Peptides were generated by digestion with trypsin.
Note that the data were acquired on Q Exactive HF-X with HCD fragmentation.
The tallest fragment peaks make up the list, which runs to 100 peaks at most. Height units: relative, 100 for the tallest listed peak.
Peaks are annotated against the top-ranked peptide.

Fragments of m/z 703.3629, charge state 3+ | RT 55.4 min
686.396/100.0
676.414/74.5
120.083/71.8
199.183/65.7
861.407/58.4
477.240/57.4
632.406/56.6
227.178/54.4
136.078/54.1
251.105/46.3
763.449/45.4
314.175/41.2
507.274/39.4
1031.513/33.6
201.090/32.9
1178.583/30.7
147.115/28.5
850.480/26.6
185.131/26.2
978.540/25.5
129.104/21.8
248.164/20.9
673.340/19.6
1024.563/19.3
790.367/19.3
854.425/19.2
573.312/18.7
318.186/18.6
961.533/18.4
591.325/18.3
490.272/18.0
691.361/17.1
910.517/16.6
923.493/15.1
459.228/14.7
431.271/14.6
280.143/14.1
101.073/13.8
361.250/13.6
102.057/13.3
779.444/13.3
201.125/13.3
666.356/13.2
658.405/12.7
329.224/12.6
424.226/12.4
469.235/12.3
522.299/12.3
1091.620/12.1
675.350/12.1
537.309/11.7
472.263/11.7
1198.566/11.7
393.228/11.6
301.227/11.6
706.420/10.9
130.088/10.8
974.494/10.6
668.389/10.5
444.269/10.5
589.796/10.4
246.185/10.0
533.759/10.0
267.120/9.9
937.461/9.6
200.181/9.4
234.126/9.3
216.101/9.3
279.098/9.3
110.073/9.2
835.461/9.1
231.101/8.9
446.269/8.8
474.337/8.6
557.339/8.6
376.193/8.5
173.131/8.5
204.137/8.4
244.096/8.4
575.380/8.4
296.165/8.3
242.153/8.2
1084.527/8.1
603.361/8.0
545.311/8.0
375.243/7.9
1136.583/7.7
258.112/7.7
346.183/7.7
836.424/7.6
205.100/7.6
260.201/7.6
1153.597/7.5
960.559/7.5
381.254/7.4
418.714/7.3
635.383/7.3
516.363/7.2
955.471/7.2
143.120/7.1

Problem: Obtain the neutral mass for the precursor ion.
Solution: It is 2107.067 Da, since (m/z − 1.00728) × 3 gives that value.

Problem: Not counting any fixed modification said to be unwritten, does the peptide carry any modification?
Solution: Modifications to report: none.

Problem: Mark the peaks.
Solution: y1 at 147.115, y2 at 248.164, y3 at 361.250, y4 at 474.337, y5 at 575.380, y6 at 632.406, y7 at 763.449, y8 at 910.517, y9 at 1024.563, y10 at 1153.597, b3 at 280.143, b4 at 393.228, b5 at 507.274, b7 at 691.361, b7(2+) at 346.183, b8 at 854.425, b9 at 955.471, b10 at 1084.527, b11 at 1198.566, y1-H2O at 129.104, y1-NH3 at 130.088, y10-NH3 at 1136.583, y17-H2O(2+) at 974.494, b8-H2O at 836.424, b8-H2O(2+) at 418.714, b9-H2O at 937.461, b9-H2O(2+) at 469.235, b10-H2O(2+) at 533.759, immonium E at 102.057, immonium H at 110.073, immonium F at 120.083, immonium Y at 136.078

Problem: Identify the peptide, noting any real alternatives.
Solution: AAHLNPSYTENFMGTLLTK
Match probability: 99%
Likely interfering peptide: EALIQAIEINYK [z=2] - b2 at 201.090, b3 at 314.175, y3 at 424.226, y4 at 537.309, y5 at 666.356, y6 at 779.444, y7 at 850.480, y8 at 978.540, y9 at 1091.620